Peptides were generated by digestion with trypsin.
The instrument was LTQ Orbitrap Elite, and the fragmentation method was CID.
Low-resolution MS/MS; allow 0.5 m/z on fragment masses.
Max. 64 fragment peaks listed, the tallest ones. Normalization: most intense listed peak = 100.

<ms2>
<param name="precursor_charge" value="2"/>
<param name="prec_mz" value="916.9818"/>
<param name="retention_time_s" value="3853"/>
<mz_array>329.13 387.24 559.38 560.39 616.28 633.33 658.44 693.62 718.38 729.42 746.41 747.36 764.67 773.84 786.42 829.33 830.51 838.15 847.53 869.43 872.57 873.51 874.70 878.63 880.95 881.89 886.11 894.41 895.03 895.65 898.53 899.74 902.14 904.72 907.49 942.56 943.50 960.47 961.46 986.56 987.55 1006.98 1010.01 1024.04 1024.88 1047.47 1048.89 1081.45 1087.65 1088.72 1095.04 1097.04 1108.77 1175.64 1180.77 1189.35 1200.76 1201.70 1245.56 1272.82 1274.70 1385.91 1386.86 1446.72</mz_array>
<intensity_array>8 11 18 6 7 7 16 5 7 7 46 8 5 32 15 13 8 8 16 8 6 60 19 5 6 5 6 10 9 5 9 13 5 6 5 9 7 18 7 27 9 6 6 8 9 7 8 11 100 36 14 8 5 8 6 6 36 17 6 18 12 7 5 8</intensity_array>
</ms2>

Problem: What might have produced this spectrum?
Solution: TGEC[+57.0215]K[+57.0215]ITLSQVGDVLR - high, 85% or [+57.0215]-TGEC[+57.0215]KITLSQVGDVLR - very low, 5%
The site of the modification is ambiguous.

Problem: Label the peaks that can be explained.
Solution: 1087.65 -> y10, 873.51 -> y8, 746.41 -> b6, 1200.76 -> y11, 1088.72 -> y10+i, 773.84 -> y13^2 or b14^2, 986.56 -> y9, 874.70 -> y8+i, 960.47 -> b8, 559.38 -> y5, 1201.70 -> y11+i, 847.53 -> b7, 658.44 -> y6, 786.42 -> y7, 1274.70 -> b11, 387.24 -> y3, 987.55 -> y9+i, 942.56 -> b8-H2O, 747.36 -> b6+i, 1175.64 -> b10, 1446.72 -> b13, 838.15 -> y14^2, 961.46 -> b8+i, 718.38 -> a6, 1385.91 -> y12, 729.42 -> b6-NH3, 616.28 -> b5-NH3, 1047.47 -> b9, 633.33 -> b5, 560.39 -> y5+i, 1386.86 -> y12+i, 693.62 -> y12^2

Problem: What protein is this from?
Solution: Myosin light chain 1/3, skeletal muscle isoform (Myl1, P05977), residues 59 to 74.